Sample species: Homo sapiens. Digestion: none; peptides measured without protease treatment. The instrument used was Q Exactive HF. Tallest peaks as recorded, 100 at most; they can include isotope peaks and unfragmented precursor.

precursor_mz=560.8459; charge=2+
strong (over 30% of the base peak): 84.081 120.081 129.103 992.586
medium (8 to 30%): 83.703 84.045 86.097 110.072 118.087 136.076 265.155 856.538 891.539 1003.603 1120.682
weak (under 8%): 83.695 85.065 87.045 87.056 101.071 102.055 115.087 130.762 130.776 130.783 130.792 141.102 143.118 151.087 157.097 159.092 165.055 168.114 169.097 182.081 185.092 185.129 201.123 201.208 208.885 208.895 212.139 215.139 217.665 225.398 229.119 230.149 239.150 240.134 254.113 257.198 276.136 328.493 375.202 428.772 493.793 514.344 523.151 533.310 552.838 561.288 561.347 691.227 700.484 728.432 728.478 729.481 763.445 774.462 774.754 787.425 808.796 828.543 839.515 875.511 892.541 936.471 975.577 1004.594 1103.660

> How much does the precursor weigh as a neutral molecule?
It is 1119.677 Da, since (m/z − 1.00728) × 2 gives that value.

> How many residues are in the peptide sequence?
It has 9 residues.

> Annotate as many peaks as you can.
{"118.087": "y1", "265.155": "y2", "763.445": "y6", "891.539": "y7", "992.586": "y8", "230.149": "b2", "514.344": "b4", "728.478": "b6", "856.538": "b7", "428.772": "b7²⁺", "1003.603": "b8", "375.202": "y3-H2O", "212.139": "b2-H2O", "839.515": "b7-NH3", "493.793": "b8-NH3²⁺", "700.484": "a6", "828.543": "a7", "1120.682": "parent", "84.045": "Q-NH3 immonium", "84.081": "K-NH3 immonium", "86.097": "L/I immonium", "101.071": "Q immonium", "120.081": "F immonium", "729.481": "b6 M+1", "892.541": "y7 M+1"}

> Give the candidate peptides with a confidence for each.
KTKRTIQFV, probability 0.99

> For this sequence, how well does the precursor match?
Error +0.7 ppm vs. calculated m/z 560.8455.

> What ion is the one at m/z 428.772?
For m/z 428.772, the assignment is b7²⁺: the first 7 residues (KTKRTIQ), charge 2+.